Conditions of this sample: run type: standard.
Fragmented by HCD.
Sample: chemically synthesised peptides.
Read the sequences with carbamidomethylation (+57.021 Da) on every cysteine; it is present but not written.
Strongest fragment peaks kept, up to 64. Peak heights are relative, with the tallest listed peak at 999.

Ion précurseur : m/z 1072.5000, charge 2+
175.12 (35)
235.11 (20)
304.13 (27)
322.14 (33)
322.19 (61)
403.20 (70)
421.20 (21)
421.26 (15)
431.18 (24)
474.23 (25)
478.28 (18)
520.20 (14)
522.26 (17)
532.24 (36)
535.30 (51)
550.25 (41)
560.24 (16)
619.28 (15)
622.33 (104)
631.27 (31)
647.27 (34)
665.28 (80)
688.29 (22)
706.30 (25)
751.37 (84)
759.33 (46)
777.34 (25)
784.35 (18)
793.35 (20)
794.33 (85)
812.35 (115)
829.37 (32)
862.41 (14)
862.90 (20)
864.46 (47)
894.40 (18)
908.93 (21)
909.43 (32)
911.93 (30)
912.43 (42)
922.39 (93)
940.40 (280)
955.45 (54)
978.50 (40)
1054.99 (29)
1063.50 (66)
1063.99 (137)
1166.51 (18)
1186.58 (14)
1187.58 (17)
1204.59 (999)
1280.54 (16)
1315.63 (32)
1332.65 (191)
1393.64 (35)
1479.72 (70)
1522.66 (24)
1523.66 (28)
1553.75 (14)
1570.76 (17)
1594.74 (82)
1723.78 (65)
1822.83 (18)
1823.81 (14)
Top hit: AYSVEDFQPENLESGGVFR (0.99)
Mods: none; Chemical formula: C95H138N24O33; Precursor mass error: -0.2 ppm; Share of listed intensity explained: 88%; Observed mass: 2142.985 Da; Order taken from the database: A1-Y2, P9-E10
Labelled peaks: 175.12 (y1), 235.11 (b2), 304.13 (b3-H2O), 322.14 (b3), 322.19 (y2), 403.20 (b4-H2O), 421.20 (b4), 421.26 (y3), 431.18 (internal SVED), 478.28 (y4), 520.20 (internal EDFQ), 522.26 (a5), 532.24 (b5-H2O), 535.30 (y5), 550.25 (b5), 622.33 (y6), 647.27 (b6-H2O), 665.28 (b6), 751.37 (y7), 784.35 (a7), 794.33 (b7-H2O), 812.35 (b7), 862.41 (y15^2), 862.90 (y15^2 13C), 864.46 (y8), 911.93 (y16^2), 912.43 (y16^2 13C), 922.39 (b8-H2O), 940.40 (b8), 955.45 (y17^2), 978.50 (y9), 1063.50 (precursor-H2O^2), 1063.99 (precursor-NH3^2), 1166.51 (b10), 1186.58 (y11-H2O), 1187.58 (y11-NH3), 1204.59 (y11), 1280.54 (b11), 1315.63 (y12-NH3), 1332.65 (y12), 1393.64 (b12), 1479.72 (y13), 1522.66 (b13), 1523.66 (b13 13C), 1594.74 (y14), 1822.83 (b17)